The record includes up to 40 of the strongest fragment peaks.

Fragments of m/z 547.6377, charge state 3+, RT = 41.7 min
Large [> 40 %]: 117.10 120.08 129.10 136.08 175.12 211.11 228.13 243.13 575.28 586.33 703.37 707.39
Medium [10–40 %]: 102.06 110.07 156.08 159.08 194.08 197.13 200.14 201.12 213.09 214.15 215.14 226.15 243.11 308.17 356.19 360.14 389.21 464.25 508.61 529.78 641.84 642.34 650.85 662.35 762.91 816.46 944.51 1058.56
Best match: VQLELNQIKGEVDR
How sure: secure
Modified residues: none; Cleavages seen: 10 of 13; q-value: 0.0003; Observed mass: 1639.891 Da; Residues the ladder does not order: V1-Q2, G10-E11, V12-D13
What each peak is: 102.06 Imm-E | 175.12 y1 | 200.14 a2 | 211.11 b2-NH3 | 215.14 internal LE-CO | 228.13 b2 | 243.11 internal NQ | 243.13 internal LE | 389.21 y3 | 464.25 y8-NH3++ | 529.78 y9++ | 575.28 y5 | 586.33 y10++ | 641.84 y11-H2O++ | 642.34 y11-H2O++ iso1 | 650.85 y11++ | 703.37 y6 | 707.39 y12++ | 762.91 y13-NH3++ | 816.46 y7 | 944.51 y8 | 1058.56 y9

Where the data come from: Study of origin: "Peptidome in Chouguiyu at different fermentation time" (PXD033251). organism=Siniperca chuatsi. The study profiles the peptidome of Chouguiyu, a traditional fermented mandarin fish, after 0, 4 and 8 days of fermentation, with three samples per time point. It aims to identify ACE inhibitory peptides, their precursor proteins, and the microbes whose proteases may form them. Sample details: material: fermented fish (Chouguiyu); treatment: spontaneous fermentation; time: 8 days fermentation; extract: peptide extract (0.01 M HCl, ethanol deproteinised). No protease digestion was performed before the peptides were measured. For these measurements the instrument was Q Exactive HF and fragmentation was done by HCD.